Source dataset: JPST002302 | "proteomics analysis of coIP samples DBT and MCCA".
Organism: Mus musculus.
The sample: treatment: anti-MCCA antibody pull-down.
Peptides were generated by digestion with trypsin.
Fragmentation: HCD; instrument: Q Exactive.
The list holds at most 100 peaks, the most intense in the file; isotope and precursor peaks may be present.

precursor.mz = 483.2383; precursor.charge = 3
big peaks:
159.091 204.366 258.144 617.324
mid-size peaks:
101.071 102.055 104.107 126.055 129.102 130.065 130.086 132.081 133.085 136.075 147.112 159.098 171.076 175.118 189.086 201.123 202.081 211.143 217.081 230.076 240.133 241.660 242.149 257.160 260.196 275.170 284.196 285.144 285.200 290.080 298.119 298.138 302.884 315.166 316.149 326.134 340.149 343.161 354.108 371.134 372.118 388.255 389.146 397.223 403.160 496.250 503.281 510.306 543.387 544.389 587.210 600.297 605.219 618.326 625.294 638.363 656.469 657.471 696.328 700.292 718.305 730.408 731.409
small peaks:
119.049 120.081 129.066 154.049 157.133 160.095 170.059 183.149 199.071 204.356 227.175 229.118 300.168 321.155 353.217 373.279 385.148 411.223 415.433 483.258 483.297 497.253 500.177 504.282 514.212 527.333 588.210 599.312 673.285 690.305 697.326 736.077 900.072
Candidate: SEWSDLLNDLQK - confident, 99%
Modifications: none
Elemental formula: C63H98N16O23
Theoretical neutral mass: 1446.6991 Da
Precursor mass error: -4.1 ppm
Bonds covered: 9 of 11
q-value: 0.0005
From protein: ATP-dependent 6-phosphofructokinase, muscle type (Pfkm, P47857)
Position in protein: 130-141
Species: Mus musculus
Precursor neutral mass: 1446.693 Da
Order taken from the database: S1-E2, S4-D5
Identified fragments: 147.112 y1, 275.170 y2, 388.255 y3, 503.281 y4, 617.324 y5, 730.408 y6, 217.081 b2, 403.160 b3, 605.219 b5, 718.305 b6, 129.102 y1-H2O, 130.086 y1-NH3, 257.160 y2-H2O, 258.144 y2-NH3, 599.312 y5-H2O, 600.297 y5-NH3, 199.071 b2-H2O, 385.148 b3-H2O, 587.210 b5-H2O, 700.292 b6-H2O, 189.086 a2, 690.305 a6, 298.138 int. SDL-H2O, 316.149 int. SDL, 343.161 int. LND, 371.134 int. WSD-H2O, 389.146 int. WSD, 101.071 imm(Q), 102.055 imm(E), 159.091 imm(W), 160.095 imm(W) iso1, 504.282 y4 iso1, 588.210 b5-H2O iso1, 618.326 y5 iso1, 731.409 y6 iso1